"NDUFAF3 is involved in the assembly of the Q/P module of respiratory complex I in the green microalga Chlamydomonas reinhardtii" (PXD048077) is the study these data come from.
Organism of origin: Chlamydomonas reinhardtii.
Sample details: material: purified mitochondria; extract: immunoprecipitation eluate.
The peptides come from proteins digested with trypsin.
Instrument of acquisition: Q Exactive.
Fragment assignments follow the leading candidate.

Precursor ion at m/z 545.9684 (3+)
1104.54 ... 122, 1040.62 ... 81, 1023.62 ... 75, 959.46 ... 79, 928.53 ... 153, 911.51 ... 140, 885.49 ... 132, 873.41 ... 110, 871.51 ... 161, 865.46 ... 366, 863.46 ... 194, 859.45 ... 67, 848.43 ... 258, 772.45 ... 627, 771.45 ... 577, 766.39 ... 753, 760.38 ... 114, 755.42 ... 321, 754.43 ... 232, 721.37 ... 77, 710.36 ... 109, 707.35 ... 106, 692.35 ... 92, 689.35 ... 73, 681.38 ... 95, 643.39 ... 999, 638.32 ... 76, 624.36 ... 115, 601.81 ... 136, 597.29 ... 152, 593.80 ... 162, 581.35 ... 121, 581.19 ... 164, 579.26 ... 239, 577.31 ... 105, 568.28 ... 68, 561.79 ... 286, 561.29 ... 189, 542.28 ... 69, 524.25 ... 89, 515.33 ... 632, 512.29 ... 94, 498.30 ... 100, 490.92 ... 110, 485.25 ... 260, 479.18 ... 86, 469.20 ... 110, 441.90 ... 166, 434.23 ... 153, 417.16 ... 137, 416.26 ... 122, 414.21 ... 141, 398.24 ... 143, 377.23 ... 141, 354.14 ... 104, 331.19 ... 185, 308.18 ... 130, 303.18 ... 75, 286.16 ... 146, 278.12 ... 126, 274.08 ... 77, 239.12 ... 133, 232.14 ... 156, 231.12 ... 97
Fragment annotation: 416.26 y3, 515.33 y4, 643.39 y5, 771.45 y6, 1040.62 y9, 754.43 y13 2+, 766.39 b7, 865.46 b8, 498.30 y4-NH3, 239.12 b2-H2O, 354.14 b3-NH3, 848.43 b8-NH3, 1104.54 b10-NH3, 398.24 int(QLGV)
Top hit: QQNPQLGVQQVLQR - 99%
Modified residues: none
Theoretical neutral mass: 1634.8853 Da
Share of listed intensity explained: 39%
Bond coverage: 7 of 13
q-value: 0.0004
Observed mass: 1634.883 Da
Order not shown by the fragments: Q2-Q5, L6-G7, L12-R14